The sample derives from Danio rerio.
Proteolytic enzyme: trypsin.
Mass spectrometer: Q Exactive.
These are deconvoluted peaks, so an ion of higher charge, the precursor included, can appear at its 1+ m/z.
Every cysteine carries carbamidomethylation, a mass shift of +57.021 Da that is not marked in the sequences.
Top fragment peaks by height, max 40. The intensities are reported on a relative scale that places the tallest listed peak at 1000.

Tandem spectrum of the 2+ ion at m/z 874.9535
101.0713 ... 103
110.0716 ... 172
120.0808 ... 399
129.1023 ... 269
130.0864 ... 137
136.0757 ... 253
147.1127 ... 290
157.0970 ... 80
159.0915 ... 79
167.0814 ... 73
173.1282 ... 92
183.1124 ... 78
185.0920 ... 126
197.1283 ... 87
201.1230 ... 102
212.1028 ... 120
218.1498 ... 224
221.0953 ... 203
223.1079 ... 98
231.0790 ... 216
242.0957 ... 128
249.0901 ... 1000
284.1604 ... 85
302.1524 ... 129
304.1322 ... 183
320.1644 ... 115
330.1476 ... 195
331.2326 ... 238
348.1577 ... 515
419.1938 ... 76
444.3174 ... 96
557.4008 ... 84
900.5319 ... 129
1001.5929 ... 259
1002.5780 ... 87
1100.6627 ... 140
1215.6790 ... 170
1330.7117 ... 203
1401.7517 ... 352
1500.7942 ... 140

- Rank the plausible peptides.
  {"M[Oxidation]TVADDVTLDDLILAK": 0.99}

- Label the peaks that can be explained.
  129.10  y1-H2O
130.09  y1-NH3
147.11  y1
185.09  b2-CH4SO
201.12  y2-NH3
218.15  y2
221.10  a2
231.08  b2-H2O
249.09  b2
284.16  b3-CH4SO
320.16  a3
330.15  b3-H2O
331.23  y3
348.16  b3
419.19  b4
444.32  y4
557.40  y5
900.53  y8
1001.59  y9
1100.66  y10
1215.68  y11
1330.71  y12
1401.75  y13
1500.79  y14